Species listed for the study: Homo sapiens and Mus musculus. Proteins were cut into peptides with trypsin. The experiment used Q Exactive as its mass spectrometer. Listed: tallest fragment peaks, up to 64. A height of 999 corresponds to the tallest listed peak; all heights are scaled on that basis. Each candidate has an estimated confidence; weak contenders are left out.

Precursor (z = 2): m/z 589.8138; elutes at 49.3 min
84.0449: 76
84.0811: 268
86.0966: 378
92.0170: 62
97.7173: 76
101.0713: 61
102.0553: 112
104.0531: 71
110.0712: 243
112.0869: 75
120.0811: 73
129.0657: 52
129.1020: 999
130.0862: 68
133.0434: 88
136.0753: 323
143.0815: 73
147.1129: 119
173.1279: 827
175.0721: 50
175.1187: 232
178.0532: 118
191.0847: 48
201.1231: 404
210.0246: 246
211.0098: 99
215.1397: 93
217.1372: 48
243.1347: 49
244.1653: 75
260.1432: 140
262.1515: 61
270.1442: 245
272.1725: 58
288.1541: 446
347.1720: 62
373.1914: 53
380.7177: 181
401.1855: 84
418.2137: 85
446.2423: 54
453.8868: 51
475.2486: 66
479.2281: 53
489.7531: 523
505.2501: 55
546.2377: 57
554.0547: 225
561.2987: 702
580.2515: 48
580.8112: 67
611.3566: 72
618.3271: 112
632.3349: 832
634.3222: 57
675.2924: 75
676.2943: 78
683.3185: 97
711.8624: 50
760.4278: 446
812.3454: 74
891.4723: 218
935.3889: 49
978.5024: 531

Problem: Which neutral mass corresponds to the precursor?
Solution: Result 1177.613 Da; calc: (m/z − 1.00728) × 2.

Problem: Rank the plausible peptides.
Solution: SISMKAPTTSR, probability 0.99

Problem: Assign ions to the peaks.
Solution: y6 632.3349 | a2 173.1279 | y5 561.2987 | y9 978.5024 | y9++ 489.7531 | y7 760.4278 | b3 288.1541 | b2 201.1231 | imm. L/I 86.0966 | imm. K-NH3 84.0811 | b3-H2O 270.1442 | y1 175.1187 | y8 891.4723 | y7++ 380.7177 | internal-MK 260.1432 | b6 618.3271 | internal-SMKA 418.2137 | b4-H2O 401.1855 | imm. R-NH3 112.0869 | imm. M 104.0531 | precursor-H2O++ 580.8112 | internal-SMK 347.1720 | y2 262.1515 | y8++ 446.2423